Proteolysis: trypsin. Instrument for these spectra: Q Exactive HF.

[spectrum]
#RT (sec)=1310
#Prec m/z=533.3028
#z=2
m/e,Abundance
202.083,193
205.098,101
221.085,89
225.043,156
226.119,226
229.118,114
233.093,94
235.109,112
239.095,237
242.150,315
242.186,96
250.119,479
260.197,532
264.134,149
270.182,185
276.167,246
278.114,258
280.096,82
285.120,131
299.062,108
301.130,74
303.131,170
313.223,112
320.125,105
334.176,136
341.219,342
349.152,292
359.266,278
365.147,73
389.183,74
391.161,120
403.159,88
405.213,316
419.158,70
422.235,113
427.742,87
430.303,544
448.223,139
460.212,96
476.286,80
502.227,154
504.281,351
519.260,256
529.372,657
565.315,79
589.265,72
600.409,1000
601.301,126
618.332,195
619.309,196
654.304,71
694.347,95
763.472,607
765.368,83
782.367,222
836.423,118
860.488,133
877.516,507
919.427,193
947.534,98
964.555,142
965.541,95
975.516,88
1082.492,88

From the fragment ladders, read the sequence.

In neutral form, the 2+ precursor at m/z 533.3028 has a mass of 1064.591 Da.

Reading the y ions from the C-terminus, with water plus a proton (19.018) as the start:
y2 260.197: +241.179 = a gap, perhaps K + L/I
y3 359.266: +99.069 = V
y4 430.303: +71.037 = A
y5 529.372: +99.069 = V
y6 600.409: +71.037 = A
y7 763.472: +163.063 = Y
y8 877.516: +114.044 = N
y9 964.555: +87.039 = S
Delta mass, final y ion to intact peptide (MH+): 101.04 = T

The steps fix TSNYAVAV{241.179}, where a mass stands for residues that they leave open.

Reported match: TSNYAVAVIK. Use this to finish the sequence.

IK weighs 241.179, for the gap of 241.179.
The peptide's calculated mass is 1064.587 Da.

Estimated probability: 99%
What each peak is: 242.150 AVA internal | 242.186 y2-H2O | 260.197 y2 | 270.182 VAV internal | 285.120 b3-H2O | 303.131 b3 | 334.176 YAV internal | 341.219 AVAV internal | 349.152 NYA internal | 359.266 y3 | 365.147 SNY internal | 405.213 YAVA internal | 430.303 y4 | 448.223 NYAV internal | 529.372 y5 | 600.409 y6 | 763.472 y7 | 860.488 y8-NH3 | 877.516 y8 | 964.555 y9